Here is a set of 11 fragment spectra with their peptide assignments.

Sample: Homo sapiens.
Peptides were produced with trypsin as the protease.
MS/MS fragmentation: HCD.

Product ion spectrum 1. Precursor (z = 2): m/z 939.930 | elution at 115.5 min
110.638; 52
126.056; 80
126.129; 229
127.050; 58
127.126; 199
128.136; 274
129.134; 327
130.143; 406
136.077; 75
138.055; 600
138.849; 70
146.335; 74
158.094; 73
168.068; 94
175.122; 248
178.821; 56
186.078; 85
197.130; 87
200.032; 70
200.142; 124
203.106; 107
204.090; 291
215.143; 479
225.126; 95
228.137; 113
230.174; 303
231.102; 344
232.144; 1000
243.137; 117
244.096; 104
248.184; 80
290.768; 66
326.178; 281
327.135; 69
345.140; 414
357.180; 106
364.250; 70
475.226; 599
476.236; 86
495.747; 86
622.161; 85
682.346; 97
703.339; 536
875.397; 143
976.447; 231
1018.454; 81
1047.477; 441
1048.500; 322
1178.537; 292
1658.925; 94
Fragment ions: 158.094: y(1)-NH3; 175.122: y(1); 215.143: a(2); 225.126: b(2)-H2O; 232.144: y(2); 243.137: b(2); 326.178: b(3)-H2O; 357.180: int ENL; 475.226: y(4); 682.346: b(6)-H2O; 703.339: y(6); 875.397: y(8); 976.447: y(9); 1047.477: y(10); 1178.537: y(11)
Suggested sequence: EITENLMATGDLDQDGR picked at isotope +1
Chance of being right: 0.90
Other contenders: -
Modifications: none | Intensity explained: 46% | Cleavages seen: 9 of 16 | Taxon: Homo sapiens

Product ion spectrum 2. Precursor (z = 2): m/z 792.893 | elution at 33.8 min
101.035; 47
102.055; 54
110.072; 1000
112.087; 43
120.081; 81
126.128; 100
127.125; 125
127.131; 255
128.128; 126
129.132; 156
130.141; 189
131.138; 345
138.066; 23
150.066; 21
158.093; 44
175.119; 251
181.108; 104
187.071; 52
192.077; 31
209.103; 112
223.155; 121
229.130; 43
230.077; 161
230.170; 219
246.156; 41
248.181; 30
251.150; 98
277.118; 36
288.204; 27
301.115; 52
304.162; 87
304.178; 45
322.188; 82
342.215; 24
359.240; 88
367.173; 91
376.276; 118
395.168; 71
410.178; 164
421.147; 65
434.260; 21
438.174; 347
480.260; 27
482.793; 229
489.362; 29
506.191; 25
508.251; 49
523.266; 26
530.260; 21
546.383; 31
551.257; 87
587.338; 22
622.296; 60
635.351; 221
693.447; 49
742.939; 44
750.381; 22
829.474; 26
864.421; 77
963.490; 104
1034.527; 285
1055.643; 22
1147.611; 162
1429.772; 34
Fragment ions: 101.035: b(1); 102.055: Imm-E; 110.072: Imm-H; 112.087: Imm-R-NH3; 120.081: Imm-F; 158.093: y(1)-NH3; 175.119: y(1); 181.108: int AH-CO; 209.103: int AH; 223.155: int HL-CO; 229.130: y(2)-NH3; 230.077: b(2); 246.156: y(2); 251.150: int HL; 277.118: int FE; 301.115: b(3); 322.188: int AHL; 342.215: y(3)-NH3; 359.240: y(3); 410.178: a(4); 438.174: b(4); 506.191: int NDFE; 523.266: a(5); 551.257: b(5); 622.296: b(6); 635.351: y(5); 750.381: y(6); 864.421: y(7); 963.490: y(8); 1034.527: y(9); 1147.611: y(10)
Suggested sequence: [Carbamyl]-GEAHLAVNDFELAR
Chance of being right: 0.99
Other contenders: -
Modifications: carbamylation on the N-terminus | Intensity explained: 59% | Cleavages seen: 12 of 13 | Taxon: Homo sapiens

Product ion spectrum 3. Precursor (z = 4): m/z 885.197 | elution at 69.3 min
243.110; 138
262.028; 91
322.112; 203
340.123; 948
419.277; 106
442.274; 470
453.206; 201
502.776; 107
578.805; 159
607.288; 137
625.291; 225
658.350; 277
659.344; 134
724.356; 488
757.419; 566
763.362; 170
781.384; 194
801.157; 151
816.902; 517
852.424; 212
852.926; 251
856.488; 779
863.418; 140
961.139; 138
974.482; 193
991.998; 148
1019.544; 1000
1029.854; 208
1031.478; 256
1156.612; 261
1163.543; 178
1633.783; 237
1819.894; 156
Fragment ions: 243.110: int NQ; 322.112: b(3)-H2O; 340.123: b(3); 442.274: y(4); 453.206: b(4); 502.776: b(10)-H2O 2+; 578.805: y(10) 2+; 607.288: b(6)-H2O; 625.291: b(6); 658.350: y(6); 724.356: b(7); 757.419: y(7); 763.362: y(20) 3+; 781.384: b(8); 816.902: y(14) 2+; 852.424: y(15) 2+; 852.926: y(15) 2+ isotope; 856.488: y(8); 1019.544: y(9); 1156.612: y(10)
Suggested sequence: DSHLTAVGKLLDNLNQDAPDTYHYVVSEPLGR
Chance of being right: 0.90
Other contenders: -
Modifications: none | Intensity explained: 77% | Cleavages seen: 14 of 31 | Taxon: Homo sapiens

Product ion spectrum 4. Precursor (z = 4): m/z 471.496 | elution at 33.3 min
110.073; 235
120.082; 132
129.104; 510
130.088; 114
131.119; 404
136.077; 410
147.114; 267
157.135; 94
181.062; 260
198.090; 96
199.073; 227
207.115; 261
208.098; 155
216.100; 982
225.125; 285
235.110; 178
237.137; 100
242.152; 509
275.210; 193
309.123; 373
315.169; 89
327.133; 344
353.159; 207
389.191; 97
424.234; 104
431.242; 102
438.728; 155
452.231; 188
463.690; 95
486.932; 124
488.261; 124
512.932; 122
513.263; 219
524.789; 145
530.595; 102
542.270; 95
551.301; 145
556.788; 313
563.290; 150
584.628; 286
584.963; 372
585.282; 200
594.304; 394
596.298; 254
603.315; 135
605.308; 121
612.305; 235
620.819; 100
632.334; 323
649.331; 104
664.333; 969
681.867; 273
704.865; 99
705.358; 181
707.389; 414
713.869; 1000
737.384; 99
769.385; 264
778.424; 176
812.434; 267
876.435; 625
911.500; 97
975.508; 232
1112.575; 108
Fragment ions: 110.073: Imm-H; 120.082: Imm-F; 129.104: y(1)-H2O; 130.088: y(1)-NH3; 136.077: Imm-Y; 147.114: y(1); 225.125: b(2)-NH3; 242.152: b(2); 275.210: y(2); 315.169: int SQV; 353.159: int SQH; 438.728: y(7) 2+; 452.231: int VSQH; 488.261: y(8) 2+; 524.789: y(9)-CH4SO 2+; 556.788: y(9) 2+; 612.305: y(10)-NH3 2+; 620.819: y(10) 2+; 632.334: y(11)-CH4SO 2+; 664.333: y(11) 2+; 681.867: y(12)-CH4SO 2+; 704.865: y(12)-H2O 2+; 705.358: y(12)-NH3 2+; 713.869: y(12) 2+; 769.385: y(13)-NH3 2+; 812.434: y(7)-CH4SO; 876.435: y(7); 975.508: y(8); 1112.575: y(9)
Suggested sequence: IQSQVSQHVGSM[Oxidation]FYKK
Chance of being right: 0.99
Other contenders: -
Modifications: oxidation on M12 | Intensity explained: 53% | Cleavages seen: 9 of 15 | Taxon: Homo sapiens

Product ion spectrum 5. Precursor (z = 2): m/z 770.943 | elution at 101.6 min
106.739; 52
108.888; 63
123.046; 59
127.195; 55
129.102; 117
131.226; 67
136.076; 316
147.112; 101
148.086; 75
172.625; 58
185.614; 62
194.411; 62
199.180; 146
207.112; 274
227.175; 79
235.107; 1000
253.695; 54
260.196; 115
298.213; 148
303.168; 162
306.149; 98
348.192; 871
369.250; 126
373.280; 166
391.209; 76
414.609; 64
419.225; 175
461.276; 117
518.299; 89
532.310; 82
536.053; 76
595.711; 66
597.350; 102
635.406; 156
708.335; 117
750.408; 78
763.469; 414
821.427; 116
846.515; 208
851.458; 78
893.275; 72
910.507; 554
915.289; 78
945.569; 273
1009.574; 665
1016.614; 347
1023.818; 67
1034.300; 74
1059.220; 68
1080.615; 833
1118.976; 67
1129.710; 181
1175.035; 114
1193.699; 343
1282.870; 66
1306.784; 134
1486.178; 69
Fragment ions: 129.102: y(1)-H2O; 136.076: Imm-Y; 147.112: y(1); 199.180: int LL-CO; 207.112: a(2); 227.175: int LL; 235.107: b(2); 260.196: y(2); 298.213: int ALL; 348.192: b(3); 369.250: int ALLA; 373.280: y(3); 461.276: b(4); 532.310: b(5); 597.350: y(11) 2+; 635.406: y(5); 763.469: y(7); 910.507: y(8); 945.569: y(9)-CH4SO; 1009.574: y(9); 1016.614: y(10)-CH4SO; 1080.615: y(10); 1193.699: y(11); 1306.784: y(12)
Suggested sequence: YALLAVM[Oxidation]GAYVLLK
Chance of being right: 0.99
Other contenders: -
Modifications: oxidation on M7 | Intensity explained: 72% | Cleavages seen: 10 of 13 | Taxon: Homo sapiens

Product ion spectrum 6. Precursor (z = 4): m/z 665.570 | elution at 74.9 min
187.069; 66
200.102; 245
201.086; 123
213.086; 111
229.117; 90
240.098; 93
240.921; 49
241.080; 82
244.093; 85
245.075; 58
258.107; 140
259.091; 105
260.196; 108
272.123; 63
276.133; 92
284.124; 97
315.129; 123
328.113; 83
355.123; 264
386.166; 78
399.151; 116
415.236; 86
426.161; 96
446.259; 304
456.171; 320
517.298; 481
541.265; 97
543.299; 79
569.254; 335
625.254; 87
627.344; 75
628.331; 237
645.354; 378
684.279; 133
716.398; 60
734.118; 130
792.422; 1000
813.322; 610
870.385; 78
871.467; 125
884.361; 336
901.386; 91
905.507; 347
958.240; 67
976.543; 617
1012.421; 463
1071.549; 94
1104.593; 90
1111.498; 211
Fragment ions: 187.069: int DA; 200.102: int AQ; 201.086: int EA; 213.086: b(2); 229.117: int ID; 240.098: int EQ-H2O; 244.093: int QD; 245.075: int DE; 258.107: int EQ; 260.196: y(2); 276.133: int FQ; 284.124: int PDA; 315.129: int QDA; 328.113: b(3); 386.166: int DAQA; 399.151: b(4); 446.259: y(4); 456.171: b(5); 517.298: y(5); 569.254: b(6); 627.344: y(6)-H2O; 628.331: y(6)-NH3; 645.354: y(6); 684.279: b(7); 792.422: y(7); 813.322: b(8); 884.361: b(9); 905.507: y(8); 976.543: y(9); 1012.421: b(10); 1104.593: y(10)
Suggested sequence: DPDAGIDEAQVEQDAQALFQAGELK picked at isotope +1
Chance of being right: 0.90
Other contenders: -
Modifications: none | Intensity explained: 80% | Cleavages seen: 17 of 24 | Taxon: Homo sapiens

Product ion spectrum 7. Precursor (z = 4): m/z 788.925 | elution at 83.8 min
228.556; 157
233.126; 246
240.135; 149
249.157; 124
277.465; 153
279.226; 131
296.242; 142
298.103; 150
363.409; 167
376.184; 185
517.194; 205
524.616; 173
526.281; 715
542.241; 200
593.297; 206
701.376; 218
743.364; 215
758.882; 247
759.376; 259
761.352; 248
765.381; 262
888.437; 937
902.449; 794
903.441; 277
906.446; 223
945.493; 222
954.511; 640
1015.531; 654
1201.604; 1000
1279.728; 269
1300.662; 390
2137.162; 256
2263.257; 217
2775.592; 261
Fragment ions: 526.281: b(10) 2+; 761.352: int PYSQVW; 765.381: y(6); 888.437: y(14) 2+; 902.449: y(7); 954.511: b(9); 1015.531: y(8); 1201.604: y(9); 1300.662: y(10); 2137.162: b(19)
Suggested sequence: LC[Carbamidomethyl]GPSKPTLPLVIPYSQVWIHFVTNER picked at isotope +1
Chance of being right: 0.90
Other contenders: -
Modifications: carbamidomethylation on C2 | Intensity explained: 55% | Cleavages seen: 8 of 26 | Taxon: Homo sapiens

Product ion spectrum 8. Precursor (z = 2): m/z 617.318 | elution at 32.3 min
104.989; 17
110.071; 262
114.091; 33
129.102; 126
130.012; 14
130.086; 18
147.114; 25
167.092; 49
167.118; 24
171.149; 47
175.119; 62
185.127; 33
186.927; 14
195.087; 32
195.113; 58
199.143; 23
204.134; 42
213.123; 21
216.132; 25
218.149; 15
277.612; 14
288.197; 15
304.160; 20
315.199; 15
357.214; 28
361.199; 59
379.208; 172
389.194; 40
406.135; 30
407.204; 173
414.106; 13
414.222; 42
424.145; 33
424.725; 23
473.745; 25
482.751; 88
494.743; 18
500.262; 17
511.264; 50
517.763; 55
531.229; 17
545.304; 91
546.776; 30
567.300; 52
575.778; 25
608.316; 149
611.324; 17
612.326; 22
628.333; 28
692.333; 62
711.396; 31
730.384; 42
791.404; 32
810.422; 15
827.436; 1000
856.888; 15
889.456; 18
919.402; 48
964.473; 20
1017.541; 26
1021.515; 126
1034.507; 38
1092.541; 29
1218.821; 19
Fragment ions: 110.071: Imm-H; 114.091: a(1); 167.092: int GH-CO; 175.119: y(1); 185.127: a(2); 195.087: int GH; 195.113: b(2)-H2O; 213.123: b(2); 304.160: y(2); 379.208: a(4); 389.194: b(4)-H2O; 407.204: b(4); 414.222: y(7) 2+; 473.745: y(8)-H2O 2+; 482.751: y(8) 2+; 511.264: y(9) 2+; 546.776: y(10) 2+; 608.316: precursor-H2O 2+; 730.384: y(6); 827.436: y(7); 1021.515: y(9)
Suggested sequence: [Acetyl]-VAGHPLAQNER
Chance of being right: 0.99
Other contenders: -
Modifications: acetylation on the N-terminus | Intensity explained: 66% | Cleavages seen: 7 of 10 | Taxon: Homo sapiens

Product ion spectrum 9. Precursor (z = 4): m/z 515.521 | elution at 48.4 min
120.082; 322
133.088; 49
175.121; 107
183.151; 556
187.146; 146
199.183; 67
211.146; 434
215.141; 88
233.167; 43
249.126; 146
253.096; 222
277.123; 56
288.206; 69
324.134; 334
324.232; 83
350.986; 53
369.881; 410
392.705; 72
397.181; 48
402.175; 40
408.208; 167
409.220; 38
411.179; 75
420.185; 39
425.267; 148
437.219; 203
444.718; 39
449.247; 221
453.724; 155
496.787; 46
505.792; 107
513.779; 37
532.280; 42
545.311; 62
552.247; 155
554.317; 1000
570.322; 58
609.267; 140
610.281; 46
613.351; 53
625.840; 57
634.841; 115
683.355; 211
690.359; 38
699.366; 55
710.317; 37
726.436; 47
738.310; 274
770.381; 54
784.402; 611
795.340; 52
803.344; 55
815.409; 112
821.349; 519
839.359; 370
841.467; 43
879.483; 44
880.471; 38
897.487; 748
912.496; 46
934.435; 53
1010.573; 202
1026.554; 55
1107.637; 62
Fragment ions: 175.121: y(1); 183.151: int LP-CO; 187.146: int TL-CO; 211.146: int LP; 215.141: int TL; 253.096: b(2); 288.206: y(2); 324.134: b(3); 324.232: int LPL; 369.881: y(9) 3+; 392.705: y(6) 2+; 411.179: b(8)-H2O 2+; 420.185: b(8) 2+; 425.267: y(3); 437.219: b(4); 449.247: y(7) 2+; 496.787: y(8)-H2O 2+; 505.792: y(8) 2+; 545.311: y(9)-H2O 2+; 552.247: b(5); 554.317: y(9) 2+; 609.267: b(6); 683.355: y(5); 710.317: a(7); 738.310: b(7); 784.402: y(6); 821.349: b(8)-H2O; 839.359: b(8); 879.483: y(7)-H2O; 897.487: y(7); 934.435: b(9)-H2O; 1010.573: y(8); 1107.637: y(9)
Suggested sequence: DHAIDGETLPLLTEEHLR
Chance of being right: 0.99
Other contenders: -
Modifications: none | Intensity explained: 78% | Cleavages seen: 15 of 17 | Taxon: Homo sapiens

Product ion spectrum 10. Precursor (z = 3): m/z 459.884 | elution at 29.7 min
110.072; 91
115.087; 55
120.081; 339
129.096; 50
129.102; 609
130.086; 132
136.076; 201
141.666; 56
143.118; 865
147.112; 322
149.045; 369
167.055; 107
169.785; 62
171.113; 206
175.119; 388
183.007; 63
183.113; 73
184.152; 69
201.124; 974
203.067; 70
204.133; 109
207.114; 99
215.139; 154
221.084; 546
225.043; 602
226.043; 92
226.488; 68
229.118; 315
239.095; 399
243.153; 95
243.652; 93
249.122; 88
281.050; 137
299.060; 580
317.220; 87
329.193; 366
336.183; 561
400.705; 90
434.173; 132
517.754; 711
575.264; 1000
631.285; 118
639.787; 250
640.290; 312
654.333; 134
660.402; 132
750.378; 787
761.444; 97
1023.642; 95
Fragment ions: 120.081: Imm-F; 175.119: y(1); 201.124: a(2); 203.067: int DS; 229.118: b(2); 243.153: y(4) 2+; 329.193: y(3); 336.183: y(6) 2+; 400.705: y(7) 2+; 517.754: y(9) 2+; 575.264: y(10) 2+; 639.787: y(11) 2+; 640.290: y(11) 2+ isotope; 654.333: y(6)-NH3
Suggested sequence: VEDSFEGERPGR
Chance of being right: 0.99
Other contenders: -
Modifications: none | Intensity explained: 42% | Cleavages seen: 8 of 11 | Taxon: Homo sapiens

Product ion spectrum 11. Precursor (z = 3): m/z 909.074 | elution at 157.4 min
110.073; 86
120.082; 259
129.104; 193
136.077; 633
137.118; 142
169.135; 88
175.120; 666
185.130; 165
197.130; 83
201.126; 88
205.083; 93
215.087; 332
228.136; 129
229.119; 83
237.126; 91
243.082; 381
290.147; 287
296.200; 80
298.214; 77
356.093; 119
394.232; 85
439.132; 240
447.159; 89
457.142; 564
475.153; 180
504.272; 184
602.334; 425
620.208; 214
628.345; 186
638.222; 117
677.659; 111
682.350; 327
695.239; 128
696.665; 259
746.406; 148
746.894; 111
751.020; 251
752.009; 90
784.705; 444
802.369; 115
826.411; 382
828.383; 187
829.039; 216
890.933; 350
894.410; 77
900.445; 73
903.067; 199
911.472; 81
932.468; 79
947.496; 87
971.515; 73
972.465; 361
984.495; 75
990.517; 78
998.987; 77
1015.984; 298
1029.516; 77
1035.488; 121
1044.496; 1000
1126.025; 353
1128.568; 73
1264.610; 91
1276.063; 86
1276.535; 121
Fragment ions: 136.077: Imm-Y; 169.135: int PV-CO; 175.120: y(1); 197.130: int PV; 290.147: y(2); 394.232: y(6) 2+; 504.272: y(8) 2+; 602.334: y(10) 2+; 682.350: y(11) 2+; 746.406: y(12) 2+; 784.705: y(19) 3+; 826.411: y(13) 2+; 890.933: y(14) 2+; 972.465: y(15) 2+; 990.517: y(8)-NH3; 1015.984: y(16) 2+; 1035.488: y(17)-H2O 2+; 1044.496: y(17) 2+; 1126.025: y(18) 2+; 1276.063: b(21) 2+
Suggested sequence: C[Carbamidomethyl]VNTYGSYEC[Carbamidomethyl]KC[Carbamidomethyl]PVGYVLREDR
Chance of being right: 0.90
Other contenders: -
Modifications: carbamidomethylation on C1, carbamidomethylation on C10 and carbamidomethylation on C12 | Intensity explained: 49% | Cleavages seen: 14 of 21 | Taxon: Homo sapiens